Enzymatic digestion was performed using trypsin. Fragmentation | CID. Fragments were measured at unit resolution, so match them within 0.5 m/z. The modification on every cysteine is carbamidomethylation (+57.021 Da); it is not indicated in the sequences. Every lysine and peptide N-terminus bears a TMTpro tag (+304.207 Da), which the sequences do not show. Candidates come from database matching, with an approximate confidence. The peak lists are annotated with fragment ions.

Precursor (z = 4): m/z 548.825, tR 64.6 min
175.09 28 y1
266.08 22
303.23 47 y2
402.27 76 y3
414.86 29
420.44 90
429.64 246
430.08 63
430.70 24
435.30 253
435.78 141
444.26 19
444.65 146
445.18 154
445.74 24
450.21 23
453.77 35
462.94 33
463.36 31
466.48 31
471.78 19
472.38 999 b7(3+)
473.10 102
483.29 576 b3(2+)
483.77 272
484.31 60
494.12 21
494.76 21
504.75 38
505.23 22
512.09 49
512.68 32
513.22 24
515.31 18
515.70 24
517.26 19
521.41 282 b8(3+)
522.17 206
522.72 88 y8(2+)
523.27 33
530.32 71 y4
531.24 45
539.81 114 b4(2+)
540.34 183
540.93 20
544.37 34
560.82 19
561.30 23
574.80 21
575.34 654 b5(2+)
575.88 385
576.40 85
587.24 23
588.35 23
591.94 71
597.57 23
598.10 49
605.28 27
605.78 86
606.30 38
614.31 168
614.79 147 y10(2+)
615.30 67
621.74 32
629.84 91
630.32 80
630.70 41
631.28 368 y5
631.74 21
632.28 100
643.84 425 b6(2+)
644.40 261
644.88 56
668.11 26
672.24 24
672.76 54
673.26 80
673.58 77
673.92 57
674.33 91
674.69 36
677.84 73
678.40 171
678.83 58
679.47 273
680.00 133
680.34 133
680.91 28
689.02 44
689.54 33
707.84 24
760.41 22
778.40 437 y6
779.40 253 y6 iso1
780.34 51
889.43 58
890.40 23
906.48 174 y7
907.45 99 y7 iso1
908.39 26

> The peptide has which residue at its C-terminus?
Arginine [R].

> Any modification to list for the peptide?
No modifications to list.

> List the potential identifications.
IKDLAHQFTQVQR
P(correct): 99%
Other possibilities: -